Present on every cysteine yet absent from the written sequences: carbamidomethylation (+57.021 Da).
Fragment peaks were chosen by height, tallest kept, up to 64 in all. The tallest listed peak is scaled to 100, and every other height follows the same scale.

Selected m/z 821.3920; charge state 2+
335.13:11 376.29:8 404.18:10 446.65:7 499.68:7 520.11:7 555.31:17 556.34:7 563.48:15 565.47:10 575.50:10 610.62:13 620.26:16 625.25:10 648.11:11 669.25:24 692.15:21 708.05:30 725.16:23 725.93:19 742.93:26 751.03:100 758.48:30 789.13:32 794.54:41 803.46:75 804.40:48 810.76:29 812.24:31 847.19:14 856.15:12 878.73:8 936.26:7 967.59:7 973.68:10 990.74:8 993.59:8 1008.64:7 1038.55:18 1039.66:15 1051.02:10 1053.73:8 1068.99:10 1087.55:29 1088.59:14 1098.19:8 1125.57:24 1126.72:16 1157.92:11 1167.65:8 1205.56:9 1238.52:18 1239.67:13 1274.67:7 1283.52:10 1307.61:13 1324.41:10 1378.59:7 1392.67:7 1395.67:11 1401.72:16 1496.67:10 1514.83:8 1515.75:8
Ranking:
* (+26.02)-DVYLSPRDDGYSTK - 85%
* anything else - 15%
PTMs: an acetaldehyde adduct on the N-terminus; Precursor error: +0.7 ppm; Share of listed intensity explained: 34%; Cleavages seen: 7 of 13; Measured neutral mass: 1640.769 Da
Assigned peaks:
- 335.13: y3
- 376.29: a3
- 404.18: b3
- 520.11: y9 2+
- 555.31: y5
- 556.34: y5 iso1
- 563.48: y10 2+
- 751.03: y13 2+
- 812.24: p-H2O 2+
- 1038.55: y9
- 1087.55: b9
- 1088.59: b9 iso1
- 1125.57: y10
- 1126.72: y10 iso1
- 1238.52: y11
- 1239.67: y11 iso1
- 1307.61: b11
- 1401.72: y12

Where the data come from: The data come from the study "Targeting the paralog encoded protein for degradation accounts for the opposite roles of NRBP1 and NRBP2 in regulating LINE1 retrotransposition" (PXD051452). This one is from Homo sapiens. Sample conditions: strain: MCF-7; material: cells; extract: immunoprecipitate, in-gel trypsin digest. Digest: trypsin. MS2 resolution: low (0.5 m/z tolerance).